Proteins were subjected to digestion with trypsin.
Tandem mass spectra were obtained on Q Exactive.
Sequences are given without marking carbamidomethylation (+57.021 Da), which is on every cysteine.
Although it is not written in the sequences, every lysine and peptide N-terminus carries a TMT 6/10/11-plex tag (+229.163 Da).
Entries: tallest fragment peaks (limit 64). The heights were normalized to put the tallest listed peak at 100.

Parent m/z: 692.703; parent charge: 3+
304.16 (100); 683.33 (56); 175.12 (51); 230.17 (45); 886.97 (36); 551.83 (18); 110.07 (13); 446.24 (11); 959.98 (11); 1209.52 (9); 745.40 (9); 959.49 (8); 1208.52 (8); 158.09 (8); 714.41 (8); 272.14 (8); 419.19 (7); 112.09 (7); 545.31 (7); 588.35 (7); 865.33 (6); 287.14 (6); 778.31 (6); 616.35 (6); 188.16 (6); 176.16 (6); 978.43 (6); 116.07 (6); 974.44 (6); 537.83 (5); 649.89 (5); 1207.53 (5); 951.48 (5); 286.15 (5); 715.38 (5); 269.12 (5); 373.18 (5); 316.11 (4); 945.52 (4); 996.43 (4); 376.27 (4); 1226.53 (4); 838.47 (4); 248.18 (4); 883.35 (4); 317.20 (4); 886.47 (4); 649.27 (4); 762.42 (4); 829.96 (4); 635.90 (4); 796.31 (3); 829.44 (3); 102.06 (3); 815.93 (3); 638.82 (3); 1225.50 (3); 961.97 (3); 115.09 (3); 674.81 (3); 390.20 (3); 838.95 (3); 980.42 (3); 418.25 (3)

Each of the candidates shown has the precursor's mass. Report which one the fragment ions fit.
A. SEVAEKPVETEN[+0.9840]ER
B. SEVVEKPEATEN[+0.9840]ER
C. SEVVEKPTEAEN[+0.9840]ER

Answer: A, SEVAEKPVETEN[+0.9840]ER.

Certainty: firm, 99%
Fragment annotation: 102.06 (imm E) | 112.09 (imm R-NH3) | 158.09 (y1-NH3) | 175.12 (y1) | 230.17 (tag ion) | 286.15 (y2-H2O) | 287.14 (y2-NH3) | 304.16 (y2) | 317.20 (b1) | 418.25 (a2) | 419.19 (y3) | 446.24 (b2) | 545.31 (b3) | 551.83 (b6^2) | 616.35 (b4) | 649.27 (y5) | 649.89 (b8^2) | 714.41 (b9^2) | 745.40 (b5) | 815.93 (y12^2) | 886.97 (b12^2) | 951.48 (b13^2) | 974.44 (y8)